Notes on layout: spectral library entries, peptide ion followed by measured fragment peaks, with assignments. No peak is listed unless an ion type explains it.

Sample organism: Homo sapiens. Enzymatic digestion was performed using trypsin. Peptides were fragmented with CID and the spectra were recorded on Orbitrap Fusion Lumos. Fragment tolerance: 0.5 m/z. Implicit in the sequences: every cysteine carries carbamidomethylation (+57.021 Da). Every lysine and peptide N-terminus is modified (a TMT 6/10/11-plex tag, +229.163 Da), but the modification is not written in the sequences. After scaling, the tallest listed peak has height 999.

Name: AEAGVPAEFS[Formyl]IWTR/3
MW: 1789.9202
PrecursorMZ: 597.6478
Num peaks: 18
276.10 33 y2
462.19 62 y3
551.40 45 b9++
567.90 999 y9++
656.53 24 b11-H2O++
657.37 641 b5
658.38 62 b5 isotope
690.32 68 y5
691.31 15 y5 isotope
758.47 105 b12++
808.94 70 b13++
825.44 20 b7
837.43 85 y6
954.48 33 b8
966.39 29 y7
1134.51 50 y9
1135.51 10 y9 isotope
1329.64 10 b11
Match probability: 0.90